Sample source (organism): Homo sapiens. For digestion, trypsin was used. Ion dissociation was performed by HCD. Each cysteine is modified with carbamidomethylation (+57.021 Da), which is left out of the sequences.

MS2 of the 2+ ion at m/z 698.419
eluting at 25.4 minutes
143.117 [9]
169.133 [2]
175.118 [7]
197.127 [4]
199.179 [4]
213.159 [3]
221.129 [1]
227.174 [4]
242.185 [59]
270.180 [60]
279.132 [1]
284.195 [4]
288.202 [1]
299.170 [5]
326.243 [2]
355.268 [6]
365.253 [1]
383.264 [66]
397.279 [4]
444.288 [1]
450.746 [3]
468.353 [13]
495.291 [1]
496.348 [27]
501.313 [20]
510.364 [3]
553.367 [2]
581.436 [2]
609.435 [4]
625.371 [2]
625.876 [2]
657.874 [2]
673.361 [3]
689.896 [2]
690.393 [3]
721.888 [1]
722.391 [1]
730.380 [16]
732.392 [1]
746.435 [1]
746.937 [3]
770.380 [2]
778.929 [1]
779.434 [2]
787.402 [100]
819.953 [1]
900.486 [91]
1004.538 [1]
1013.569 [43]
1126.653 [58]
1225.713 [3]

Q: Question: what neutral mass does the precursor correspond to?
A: Mass (neutral) 1394.823 Da, computed as (m/z − 1.00728) × 2.

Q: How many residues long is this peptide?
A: Residue count: 14.

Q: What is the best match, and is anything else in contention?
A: [Acetyl]-KVLIIGGGDGGVLR
Conf.: strong, 95%
Other contenders: K[Acetyl]VLIIGGGDGGVLR, very weak, 5%
Same sequence; the site is what is uncertain.

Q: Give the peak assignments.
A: y1 at 175.118, y2 at 288.202, y4 at 444.288, y5 at 501.313, y7 at 673.361, y8 at 730.380, y9 at 787.402, y10 at 900.486, y10 2+ at 450.746, y11 at 1013.569, y12 at 1126.653, y13 at 1225.713, b2 at 270.180, b3 at 383.264, b4 at 496.348, b5 at 609.435, y9-NH3 at 770.380, b3-H2O at 365.253, a1 at 143.117, a2 at 242.185, a3 at 355.268, a4 at 468.353, a5 at 581.436, internal LI-CO at 199.179, internal VL at 213.159, internal LI at 227.174, internal IIG at 284.195, internal VLI at 326.243, internal LIIG at 397.279